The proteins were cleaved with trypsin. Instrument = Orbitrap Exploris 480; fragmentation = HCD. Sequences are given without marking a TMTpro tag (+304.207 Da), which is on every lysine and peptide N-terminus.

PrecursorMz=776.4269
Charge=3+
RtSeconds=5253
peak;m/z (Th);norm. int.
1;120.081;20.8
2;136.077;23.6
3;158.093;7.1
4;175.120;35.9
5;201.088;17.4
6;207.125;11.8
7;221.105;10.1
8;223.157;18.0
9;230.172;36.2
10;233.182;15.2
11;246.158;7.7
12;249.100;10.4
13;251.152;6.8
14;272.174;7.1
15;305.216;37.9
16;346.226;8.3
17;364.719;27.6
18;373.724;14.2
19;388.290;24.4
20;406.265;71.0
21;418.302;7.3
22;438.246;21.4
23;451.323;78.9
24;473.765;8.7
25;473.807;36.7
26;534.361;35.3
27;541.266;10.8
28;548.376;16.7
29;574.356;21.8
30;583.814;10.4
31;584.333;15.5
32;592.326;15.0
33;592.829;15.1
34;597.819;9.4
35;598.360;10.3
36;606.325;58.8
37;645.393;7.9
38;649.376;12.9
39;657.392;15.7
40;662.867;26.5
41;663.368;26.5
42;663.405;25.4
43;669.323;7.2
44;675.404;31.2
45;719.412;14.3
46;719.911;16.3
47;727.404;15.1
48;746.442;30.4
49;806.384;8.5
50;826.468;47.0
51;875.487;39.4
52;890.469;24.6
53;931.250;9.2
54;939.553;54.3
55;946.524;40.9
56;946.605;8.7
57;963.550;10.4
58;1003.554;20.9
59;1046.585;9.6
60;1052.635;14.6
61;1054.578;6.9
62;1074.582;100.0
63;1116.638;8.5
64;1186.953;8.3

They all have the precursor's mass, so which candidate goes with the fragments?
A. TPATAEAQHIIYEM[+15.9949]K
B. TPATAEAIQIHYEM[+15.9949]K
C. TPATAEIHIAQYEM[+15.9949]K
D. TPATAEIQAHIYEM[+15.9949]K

Option A, TPATAEAQHIIYEM[+15.9949]K.

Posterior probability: 0.99
Peak identities:
136.077  imm(Y)
201.088  int AE
223.157  int HI-28
251.152  int HI
305.216  tag ion
406.265  b1
451.323  y1
534.361  y2-64
541.266  int PATAEA
574.356  b3
598.360  y2
606.325  b9^2+
657.392  b4-18
662.867  b10^2+
663.368  b10^2+ 13C
663.405  y3-64
675.404  b4
719.412  b11^2+
719.911  b11^2+ 13C
727.404  y3
746.442  b5
826.468  y4-64
875.487  b6
890.469  y4
939.553  y5-64
946.524  b7
1003.554  y5
1046.585  a8
1052.635  y6-64
1074.582  b8
1116.638  y6